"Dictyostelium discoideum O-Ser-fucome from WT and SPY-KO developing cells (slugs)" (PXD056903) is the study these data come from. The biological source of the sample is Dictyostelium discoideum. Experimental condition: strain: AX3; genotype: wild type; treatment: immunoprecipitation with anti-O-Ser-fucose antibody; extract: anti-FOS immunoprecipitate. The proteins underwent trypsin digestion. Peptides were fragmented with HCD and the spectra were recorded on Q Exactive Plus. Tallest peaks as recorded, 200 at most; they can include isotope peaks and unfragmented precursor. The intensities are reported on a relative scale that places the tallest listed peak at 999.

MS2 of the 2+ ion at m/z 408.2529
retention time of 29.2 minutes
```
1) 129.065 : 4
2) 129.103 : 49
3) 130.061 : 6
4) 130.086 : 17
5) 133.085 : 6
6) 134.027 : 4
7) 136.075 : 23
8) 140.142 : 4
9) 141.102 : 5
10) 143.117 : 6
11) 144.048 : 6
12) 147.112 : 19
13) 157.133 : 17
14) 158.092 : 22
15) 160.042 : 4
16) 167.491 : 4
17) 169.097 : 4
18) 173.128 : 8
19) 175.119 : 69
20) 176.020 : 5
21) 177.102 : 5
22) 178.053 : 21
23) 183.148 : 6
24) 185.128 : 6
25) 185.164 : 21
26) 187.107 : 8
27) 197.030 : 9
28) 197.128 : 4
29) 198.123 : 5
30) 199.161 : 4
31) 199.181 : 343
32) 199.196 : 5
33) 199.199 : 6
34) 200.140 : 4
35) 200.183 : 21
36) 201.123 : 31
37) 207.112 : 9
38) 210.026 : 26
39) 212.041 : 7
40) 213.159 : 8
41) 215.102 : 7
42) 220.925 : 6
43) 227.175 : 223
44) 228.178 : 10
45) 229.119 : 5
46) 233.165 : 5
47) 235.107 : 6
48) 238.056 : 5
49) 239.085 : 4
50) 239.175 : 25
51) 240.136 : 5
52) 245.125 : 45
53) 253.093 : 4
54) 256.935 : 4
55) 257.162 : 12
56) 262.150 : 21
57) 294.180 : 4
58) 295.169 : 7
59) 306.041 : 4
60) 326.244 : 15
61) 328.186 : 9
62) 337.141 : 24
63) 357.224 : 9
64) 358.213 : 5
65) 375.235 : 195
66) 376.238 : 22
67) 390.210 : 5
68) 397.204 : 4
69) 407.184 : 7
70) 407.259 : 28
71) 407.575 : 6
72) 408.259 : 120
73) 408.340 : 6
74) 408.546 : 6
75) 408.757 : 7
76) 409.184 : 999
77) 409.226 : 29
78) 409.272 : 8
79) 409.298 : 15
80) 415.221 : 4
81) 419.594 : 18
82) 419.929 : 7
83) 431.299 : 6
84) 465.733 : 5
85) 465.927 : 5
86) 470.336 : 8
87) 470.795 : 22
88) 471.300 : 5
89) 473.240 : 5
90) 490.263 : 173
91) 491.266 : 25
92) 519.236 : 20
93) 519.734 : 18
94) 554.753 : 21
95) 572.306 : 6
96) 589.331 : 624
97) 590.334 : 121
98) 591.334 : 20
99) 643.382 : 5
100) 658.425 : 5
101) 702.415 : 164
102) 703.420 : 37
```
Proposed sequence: ILVDISR
ID confidence: 99%
Modified residues: none; Chemical formula: C36H66N10O11; Mass error: -0.0 ppm; Matched intensity: 55%; Cleavages seen: 6 of 6; Protein's organism: Dictyostelium discoideum
Fragment annotation:
m/z 589.331: y5
m/z 199.181: a2
m/z 227.175: b2
m/z 375.235: y3
m/z 490.263: y4
m/z 702.415: y6
m/z 590.334: y5 iso1
m/z 175.119: y1
m/z 245.125: y2-NH3
m/z 703.420: y6 iso1
m/z 201.123: internal-IS
m/z 491.266: y4 iso1
m/z 158.092: y1-NH3
m/z 376.238: y3 iso1
m/z 185.164: internal-LV-CO
m/z 262.150: y2
m/z 591.334: y5 iso2
m/z 326.244: b3
m/z 228.178: b2 iso1
m/z 328.186: internal-LVD
m/z 357.224: y3-H2O
m/z 213.159: internal-LV
m/z 187.107: internal-VD-CO
m/z 173.128: internal-IS-CO
m/z 295.169: y5(2+)
m/z 215.102: internal-VD
m/z 572.306: y5-NH3
m/z 473.240: y4-NH3
m/z 358.213: y3-NH3
m/z 229.119: internal-DI
m/z 415.221: internal-VDIS